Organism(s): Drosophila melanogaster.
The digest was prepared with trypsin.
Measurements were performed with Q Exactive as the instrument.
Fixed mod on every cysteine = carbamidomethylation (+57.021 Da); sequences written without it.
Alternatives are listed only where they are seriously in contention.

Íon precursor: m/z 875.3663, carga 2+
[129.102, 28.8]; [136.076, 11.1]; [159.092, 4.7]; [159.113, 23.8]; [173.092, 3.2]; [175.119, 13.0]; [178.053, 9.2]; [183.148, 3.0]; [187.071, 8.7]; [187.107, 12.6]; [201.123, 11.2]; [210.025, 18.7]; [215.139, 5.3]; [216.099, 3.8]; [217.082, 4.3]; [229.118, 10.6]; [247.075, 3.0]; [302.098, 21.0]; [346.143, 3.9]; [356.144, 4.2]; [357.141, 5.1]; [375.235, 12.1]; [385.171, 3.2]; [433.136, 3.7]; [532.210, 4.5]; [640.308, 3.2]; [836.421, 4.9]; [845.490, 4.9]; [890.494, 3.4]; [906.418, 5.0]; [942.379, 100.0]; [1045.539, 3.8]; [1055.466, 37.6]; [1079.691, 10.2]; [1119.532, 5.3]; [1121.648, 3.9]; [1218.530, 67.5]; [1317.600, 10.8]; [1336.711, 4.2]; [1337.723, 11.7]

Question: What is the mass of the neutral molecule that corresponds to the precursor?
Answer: It is 1748.718 Da, since (m/z − 1.00728) × 2 gives that value.

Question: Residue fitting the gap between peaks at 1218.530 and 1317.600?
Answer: Subtraction gives 99.070, which matches the residue mass of valine (V) (99.068).

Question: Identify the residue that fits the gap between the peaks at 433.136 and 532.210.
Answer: The gap comes to 99.074. The residue that fits is valine (V), residue mass 99.068.

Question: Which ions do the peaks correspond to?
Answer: 175.119 y1 +R, 942.379 y7, 1055.466 y8 +L, 1218.530 y9 +Y, 1317.600 y10 +V, 187.071 b2 +GE, 302.098 b3 +D, 433.136 b4 +M, 532.210 b5 +V, 247.075 DM internal, 346.143 DMV internal, 136.076 immonium Y

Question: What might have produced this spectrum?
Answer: GEDMVYLPSYEMCR
Confidence in the match: near certain
Also possible: none in contention

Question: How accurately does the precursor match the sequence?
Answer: The theoretical value, m/z 875.3677, yields a relative error of -1.6 ppm.